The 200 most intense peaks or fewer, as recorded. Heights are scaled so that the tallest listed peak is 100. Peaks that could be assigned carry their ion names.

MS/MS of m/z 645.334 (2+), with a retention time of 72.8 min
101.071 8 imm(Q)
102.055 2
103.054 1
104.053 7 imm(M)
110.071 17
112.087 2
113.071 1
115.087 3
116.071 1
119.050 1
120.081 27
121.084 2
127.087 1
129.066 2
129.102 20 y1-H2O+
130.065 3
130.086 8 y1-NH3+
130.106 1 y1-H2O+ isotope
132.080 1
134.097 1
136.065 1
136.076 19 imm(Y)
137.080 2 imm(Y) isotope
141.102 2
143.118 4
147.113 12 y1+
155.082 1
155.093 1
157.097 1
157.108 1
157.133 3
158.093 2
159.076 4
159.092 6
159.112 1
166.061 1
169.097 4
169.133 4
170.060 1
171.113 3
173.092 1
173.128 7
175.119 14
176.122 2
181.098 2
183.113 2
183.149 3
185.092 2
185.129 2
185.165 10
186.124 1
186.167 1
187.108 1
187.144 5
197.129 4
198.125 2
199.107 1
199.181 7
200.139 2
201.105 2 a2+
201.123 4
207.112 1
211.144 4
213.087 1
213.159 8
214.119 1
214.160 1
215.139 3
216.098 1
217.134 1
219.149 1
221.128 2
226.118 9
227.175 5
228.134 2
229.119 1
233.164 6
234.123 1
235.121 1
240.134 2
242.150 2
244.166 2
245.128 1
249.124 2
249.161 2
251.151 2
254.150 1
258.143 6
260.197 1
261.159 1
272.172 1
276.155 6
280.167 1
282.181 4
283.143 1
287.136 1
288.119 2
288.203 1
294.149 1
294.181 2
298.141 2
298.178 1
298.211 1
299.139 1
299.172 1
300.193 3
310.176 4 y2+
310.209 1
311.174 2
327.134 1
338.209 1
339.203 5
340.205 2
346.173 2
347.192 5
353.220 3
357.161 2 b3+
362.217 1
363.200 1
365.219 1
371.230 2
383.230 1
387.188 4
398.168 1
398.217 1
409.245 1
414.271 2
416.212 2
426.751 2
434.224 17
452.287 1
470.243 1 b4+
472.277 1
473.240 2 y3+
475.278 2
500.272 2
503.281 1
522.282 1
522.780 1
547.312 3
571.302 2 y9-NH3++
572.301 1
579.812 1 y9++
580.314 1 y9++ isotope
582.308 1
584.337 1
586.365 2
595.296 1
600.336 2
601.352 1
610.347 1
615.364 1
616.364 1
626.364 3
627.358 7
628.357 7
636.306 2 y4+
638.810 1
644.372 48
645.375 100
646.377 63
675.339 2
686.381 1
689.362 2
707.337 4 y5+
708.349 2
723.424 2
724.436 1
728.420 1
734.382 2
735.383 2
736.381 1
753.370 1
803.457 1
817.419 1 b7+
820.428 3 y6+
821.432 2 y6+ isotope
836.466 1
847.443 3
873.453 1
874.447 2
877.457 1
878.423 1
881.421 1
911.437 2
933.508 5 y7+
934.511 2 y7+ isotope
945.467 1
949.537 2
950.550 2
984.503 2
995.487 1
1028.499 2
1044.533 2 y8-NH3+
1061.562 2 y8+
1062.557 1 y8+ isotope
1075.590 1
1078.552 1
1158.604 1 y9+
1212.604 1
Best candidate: MPQLLAYYYK (0.99)
Modified residues: none
Molecular formula: C63H92N12O15S
Theoretical neutral mass: 1288.6526 Da
Explained intensity: 16%
Backbone bonds with an ion: 9 of 9
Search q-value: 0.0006
Protein: Conserved oligomeric Golgi complex subunit 7 (COG7, P83436)
Protein's organism: Homo sapiens

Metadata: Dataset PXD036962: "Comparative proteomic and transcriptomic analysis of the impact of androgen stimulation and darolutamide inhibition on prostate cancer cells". Sample: Homo sapiens. Conditions of this sample: strain: VCaP; material: prostate cancer cell line. The enzyme used for digestion was trypsin. Instrument: Q Exactive Plus; fragmentation: HCD.